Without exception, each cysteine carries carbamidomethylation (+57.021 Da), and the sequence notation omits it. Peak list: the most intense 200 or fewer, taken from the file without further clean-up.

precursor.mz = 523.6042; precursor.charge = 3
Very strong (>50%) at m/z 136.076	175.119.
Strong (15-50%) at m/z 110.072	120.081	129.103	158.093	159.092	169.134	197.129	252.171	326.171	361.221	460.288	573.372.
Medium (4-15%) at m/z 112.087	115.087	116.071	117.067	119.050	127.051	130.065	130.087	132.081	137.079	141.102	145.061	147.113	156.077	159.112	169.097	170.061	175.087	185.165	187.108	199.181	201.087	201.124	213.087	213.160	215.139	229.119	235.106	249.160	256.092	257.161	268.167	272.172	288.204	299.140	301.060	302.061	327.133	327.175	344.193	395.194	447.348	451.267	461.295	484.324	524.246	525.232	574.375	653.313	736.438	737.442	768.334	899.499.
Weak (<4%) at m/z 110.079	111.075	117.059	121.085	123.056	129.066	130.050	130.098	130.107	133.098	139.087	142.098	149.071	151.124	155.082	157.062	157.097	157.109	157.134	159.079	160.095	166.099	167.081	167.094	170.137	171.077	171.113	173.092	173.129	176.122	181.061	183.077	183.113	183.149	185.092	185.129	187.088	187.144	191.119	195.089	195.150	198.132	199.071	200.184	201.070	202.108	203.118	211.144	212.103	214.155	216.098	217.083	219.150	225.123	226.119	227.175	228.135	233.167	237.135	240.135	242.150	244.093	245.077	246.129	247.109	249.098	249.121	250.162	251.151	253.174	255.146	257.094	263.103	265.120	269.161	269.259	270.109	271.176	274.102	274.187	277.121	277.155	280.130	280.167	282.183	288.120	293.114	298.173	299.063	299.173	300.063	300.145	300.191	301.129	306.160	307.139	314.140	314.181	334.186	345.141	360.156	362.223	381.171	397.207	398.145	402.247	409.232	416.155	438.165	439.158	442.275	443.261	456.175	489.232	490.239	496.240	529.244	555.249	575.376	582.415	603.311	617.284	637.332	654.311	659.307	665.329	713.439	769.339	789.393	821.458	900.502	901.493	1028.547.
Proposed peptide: GSEAPVEYYIVSVR
Confidence: 99%
Mods: none
Elemental formula: C71H109N17O23
Monoisotopic mass: 1567.7882 Da
Matched intensity: 38%
Backbone bonds with an ion: 11 of 13
Taxon: Homo sapiens
Marked peaks:
112.087: imm(R-NH3)
117.067: a2
127.051: b2-H2O
136.076: imm(Y)
137.079: imm(Y) 13C
145.061: b2
157.109: y1-H2O
158.093: y1-NH3
175.119: y1
176.122: y1 13C
256.092: b3-H2O
257.094: b3-H2O 13C
257.161: y2-NH3
268.167: int(APV)
270.109: int(SEA-H2O)
274.102: b3
274.187: y2
282.183: int(IVS-H2O)
288.120: int(SEA)
300.191: int(IVS)
326.171: int(PVE)
327.133: b4-H2O
327.175: int(PVE) 13C
344.193: y3-NH3
345.141: b4
361.221: y3
362.223: y3 13C
397.207: int(EAPV)
438.165: int(EYY-H2O)
442.275: y4-H2O
443.261: y4-NH3
456.175: int(EYY)
460.288: y4
461.295: y4 13C
489.232: int(PVEY)
490.239: int(PVEY) 13C
555.249: int(VEYY)
573.372: y5
574.375: y5 13C
575.376: y5 13C2
736.438: y6
737.442: y6 13C
899.499: y7
900.502: y7 13C
1028.547: y8

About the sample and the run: This sample is of Homo sapiens origin. The study asks whether protein cargo in exosomes stays ubiquitylated, by profiling the proteome and ubiquitylation sites of human urinary exosomes. Exosome proteins were fractionated and analysed as a total proteome. Ubiquitin-remnant peptides were enriched by immunoprecipitation to map ubiquitylation sites and linkage types. Digest: trypsin. Fragmentation: HCD.